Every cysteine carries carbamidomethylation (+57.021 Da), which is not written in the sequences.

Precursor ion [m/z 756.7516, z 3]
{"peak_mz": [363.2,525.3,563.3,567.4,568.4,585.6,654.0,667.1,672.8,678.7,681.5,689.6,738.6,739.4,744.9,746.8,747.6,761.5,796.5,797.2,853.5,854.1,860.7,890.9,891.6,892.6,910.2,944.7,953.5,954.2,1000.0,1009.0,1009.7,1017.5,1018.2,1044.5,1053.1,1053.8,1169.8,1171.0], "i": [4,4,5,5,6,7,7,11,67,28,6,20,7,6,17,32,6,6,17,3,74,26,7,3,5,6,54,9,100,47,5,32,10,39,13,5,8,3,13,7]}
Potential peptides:
1) YAQSLNVN[Deamidated]AHPVIVGPITFVK (prob. 0.85)
2) YAQSLN[Deamidated]VNAHPVIVGPITFVK (prob. 0.10)
Localization is not certain.
Modified residues: deamidation on N8; Formula: C106H166N26O29; Calculated monoisotopic mass: 2267.2314 Da; Precursor mass error: +0.7 ppm; Intensity explained: 59%; Protein: 5-methyltetrahydropteroyltriglutamate--homocysteine methyltransferase (metE, A6QE38); Protein positions: 143-163; Taxon: Staphylococcus aureus; Observed mass: 2267.233 Da
Ions assigned (top candidate): 363.2: b3, 563.3: b5, 585.6: y11 2+, 654.0: y12 2+, 678.7: y19 3+, 689.6: y13 2+, 746.8: y14 2+, 761.5: y7, 796.5: y15 2+, 853.5: y16 2+, 860.7: y8, 910.2: y17 2+, 944.7: y18-H2O 2+, 953.5: y18 2+, 1017.5: y19 2+, 1169.8: y11, 1171.0: y11 13C

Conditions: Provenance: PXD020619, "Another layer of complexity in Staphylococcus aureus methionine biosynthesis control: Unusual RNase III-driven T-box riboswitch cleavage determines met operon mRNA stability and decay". Material from Staphylococcus aureus subsp. aureus str. Newman was analysed. The sample: strain: Newman; material: cells; medium: chemically defined medium without methionine; treatment: methionine addition after methionine deprivation; dose: 10 mM methionine. Cleaved with trypsin. MS2 resolution: low (0.5 m/z tolerance).